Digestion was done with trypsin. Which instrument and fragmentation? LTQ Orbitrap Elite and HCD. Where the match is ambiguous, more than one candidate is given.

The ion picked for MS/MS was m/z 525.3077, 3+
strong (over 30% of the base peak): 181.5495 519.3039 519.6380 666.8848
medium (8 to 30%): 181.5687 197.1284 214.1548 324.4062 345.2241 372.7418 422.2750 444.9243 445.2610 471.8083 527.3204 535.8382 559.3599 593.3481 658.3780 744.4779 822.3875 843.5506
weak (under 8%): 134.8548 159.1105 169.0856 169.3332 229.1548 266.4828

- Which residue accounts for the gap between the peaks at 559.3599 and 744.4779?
  The residue mass of lysine (K) with carbamidomethylation is 185.1164, which matches the gap of 185.1180.

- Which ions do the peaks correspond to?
  214.1548 a2, 345.2241 y3, 372.7418 y6++, 422.2750 y7++, 444.9243 y11+++, 445.2610 y11+++ iso1, 471.8083 y8++, 519.3039 precursor-H2O+++, 519.6380 precursor-NH3+++, 527.3204 y9-NH3++, 535.8382 y9++, 559.3599 y5, 593.3481 y10++, 658.3780 y11-NH3++, 666.8848 y11++, 744.4779 y6, 843.5506 y7

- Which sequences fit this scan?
  QLFDQVVK[Carbamidomethyl]TIGLR (confidence 90%)